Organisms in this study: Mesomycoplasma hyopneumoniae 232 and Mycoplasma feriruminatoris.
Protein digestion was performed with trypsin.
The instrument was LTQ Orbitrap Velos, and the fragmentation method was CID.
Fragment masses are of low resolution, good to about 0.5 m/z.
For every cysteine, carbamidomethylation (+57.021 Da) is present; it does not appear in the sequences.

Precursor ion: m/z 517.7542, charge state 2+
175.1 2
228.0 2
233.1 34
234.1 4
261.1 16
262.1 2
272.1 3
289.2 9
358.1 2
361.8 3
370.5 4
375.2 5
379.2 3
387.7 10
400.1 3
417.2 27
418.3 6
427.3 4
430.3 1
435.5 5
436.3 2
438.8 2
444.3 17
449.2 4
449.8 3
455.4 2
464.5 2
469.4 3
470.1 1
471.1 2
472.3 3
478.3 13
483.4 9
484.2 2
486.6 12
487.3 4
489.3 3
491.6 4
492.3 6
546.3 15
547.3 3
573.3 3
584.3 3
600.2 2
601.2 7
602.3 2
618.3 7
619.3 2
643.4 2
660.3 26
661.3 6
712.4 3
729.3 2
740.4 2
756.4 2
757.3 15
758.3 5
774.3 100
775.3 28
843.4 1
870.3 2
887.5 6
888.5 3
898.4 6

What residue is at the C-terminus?
The residue is arginine (R).

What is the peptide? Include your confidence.
1. FLNNEQNR - 0.99

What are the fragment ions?
175.1  y(1)
233.1  a(2)
261.1  b(2)
272.1  y(2)-NH3
289.2  y(2)
358.1  b(3)-NH3
375.2  b(3)
387.7  y(6)^2
400.1  y(3)-NH3
417.2  y(3)
418.3  y(3) iso1
444.3  y(7)^2
472.3  b(4)-NH3
489.3  b(4)
546.3  y(4)
547.3  y(4) iso1
600.2  b(5)-H2O
601.2  b(5)-NH3
602.3  b(5)-NH3 iso1
618.3  b(5)
619.3  b(5) iso1
660.3  y(5)
661.3  y(5) iso1
729.3  b(6)-NH3
756.4  y(6)-H2O
757.3  y(6)-NH3
758.3  y(6)-NH3 iso1
774.3  y(6)
775.3  y(6) iso1
887.5  y(7)
888.5  y(7) iso1

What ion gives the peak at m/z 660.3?
The peak at m/z 660.3 belongs to y(5), i.e. the last 5 residues (NEQNR), charge 1+.

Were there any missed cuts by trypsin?
Missed sites: 0.